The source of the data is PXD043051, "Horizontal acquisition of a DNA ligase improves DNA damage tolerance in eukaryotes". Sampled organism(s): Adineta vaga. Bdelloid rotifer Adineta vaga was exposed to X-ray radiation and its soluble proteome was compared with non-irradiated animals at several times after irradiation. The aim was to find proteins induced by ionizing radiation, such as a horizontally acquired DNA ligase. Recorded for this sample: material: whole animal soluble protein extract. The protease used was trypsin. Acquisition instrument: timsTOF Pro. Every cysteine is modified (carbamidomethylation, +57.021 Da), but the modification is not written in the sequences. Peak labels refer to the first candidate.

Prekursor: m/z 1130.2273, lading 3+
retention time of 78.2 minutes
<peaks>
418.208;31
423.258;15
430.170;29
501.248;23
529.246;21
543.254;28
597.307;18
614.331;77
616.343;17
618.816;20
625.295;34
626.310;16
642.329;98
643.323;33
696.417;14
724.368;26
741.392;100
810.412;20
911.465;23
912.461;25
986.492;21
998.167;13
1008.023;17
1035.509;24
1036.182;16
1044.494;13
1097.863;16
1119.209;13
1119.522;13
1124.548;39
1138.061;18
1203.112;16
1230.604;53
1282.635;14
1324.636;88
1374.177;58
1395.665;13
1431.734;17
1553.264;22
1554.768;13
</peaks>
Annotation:
mz,ion
618.816,y(11)^2+
1008.023,y(18)^2+
1230.604,y(22)^2+
1324.636,y(24)^2+ +ST
1374.177,y(25)^2+ +V
529.246,b(4)
642.329,b(5) +I
741.392,b(6) +V
986.492,b(9) +STG
1395.665,b(25)^2+
625.295,b(5)-17
724.368,b(6)-17
810.412,b(7)-18
911.465,b(8)-18
912.461,b(8)-17
501.248,a(4)
614.331,a(5)
1124.548,prec-17^3+
430.170,WDQ internal
543.254,WDQI internal
First choice: VWDQIVSTGEQMADIHQTIASNLHDNIQPK - fairly high, 90%
Modified residues: none
Error: +2.5 ppm
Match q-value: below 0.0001
Measured neutral mass: 3387.660 Da
Order not fixed by the main ion series: V1-Q4, S7-T8, E10-M12, A13-I19, A20-D25, N26-K30